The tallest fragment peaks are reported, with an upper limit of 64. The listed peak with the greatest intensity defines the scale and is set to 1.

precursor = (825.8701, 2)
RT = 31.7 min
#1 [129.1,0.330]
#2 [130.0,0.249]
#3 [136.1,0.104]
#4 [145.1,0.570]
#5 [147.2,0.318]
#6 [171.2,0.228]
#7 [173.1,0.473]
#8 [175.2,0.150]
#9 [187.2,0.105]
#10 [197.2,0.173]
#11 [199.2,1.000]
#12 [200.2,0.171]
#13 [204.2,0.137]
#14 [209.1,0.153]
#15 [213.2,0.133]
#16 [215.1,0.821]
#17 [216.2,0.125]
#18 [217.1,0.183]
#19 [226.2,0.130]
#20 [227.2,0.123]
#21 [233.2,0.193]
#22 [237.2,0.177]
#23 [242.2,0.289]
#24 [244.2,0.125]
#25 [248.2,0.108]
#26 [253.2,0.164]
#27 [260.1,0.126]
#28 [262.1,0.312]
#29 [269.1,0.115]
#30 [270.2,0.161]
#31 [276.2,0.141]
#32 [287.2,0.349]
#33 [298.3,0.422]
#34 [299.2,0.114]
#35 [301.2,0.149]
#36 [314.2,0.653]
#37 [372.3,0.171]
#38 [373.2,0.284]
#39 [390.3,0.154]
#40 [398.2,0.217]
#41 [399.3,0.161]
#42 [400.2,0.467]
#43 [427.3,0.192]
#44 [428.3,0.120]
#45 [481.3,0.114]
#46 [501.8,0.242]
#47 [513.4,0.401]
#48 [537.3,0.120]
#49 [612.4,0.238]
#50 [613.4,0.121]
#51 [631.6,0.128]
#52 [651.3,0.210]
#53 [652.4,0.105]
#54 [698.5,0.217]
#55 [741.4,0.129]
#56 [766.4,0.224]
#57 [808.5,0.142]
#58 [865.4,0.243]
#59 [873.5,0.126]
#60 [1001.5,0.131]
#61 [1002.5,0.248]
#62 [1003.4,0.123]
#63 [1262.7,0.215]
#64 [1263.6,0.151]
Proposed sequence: TASEPYHVDNFQDK (confident, 99%)
PTMs: none | Calculated mass: 1649.7322 Da | Error: -3.9 ppm | Intensity explained: 34% | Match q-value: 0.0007 | From protein: Tubulin--tyrosine ligase (TTL, Q8NG68) | Protein's organism: Homo sapiens | Neutral mass: 1649.726 Da | Order not shown by the fragments: T1-A2, P5-Y6
Marked peaks: 129.1: y1-H2O | 136.1: imm. Y | 145.1: a2 | 147.2: y1 | 173.1: b2 | 242.2: b3-H2O | 244.2: y2-H2O | 260.1: b3 | 262.1: y2 | 373.2: y3-NH3 | 390.3: y3 | 501.8: y8++ | 537.3: y4 | 651.3: y5 | 652.4: y5 iso1 | 766.4: y6 | 865.4: y7 | 1002.5: y8 | 1003.4: y8 iso1 | 1262.7: y10 | 1263.6: y10 iso1

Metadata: The analysed material came from Homo sapiens. Sample details: run type: fraction series; strain: HCCLM3; material: cultured cells; health: hepatocellular carcinoma; medium: DMEM with 10% fetal bovine serum; extract: whole-cell lysate tryptic peptides, high-pH reversed-phase fractionated; fraction: 1. The sample was digested using trypsin. Peptides were fragmented with HCD and the spectra were recorded on Q Exactive HF. Fragment m/z values are accurate only to about 0.5.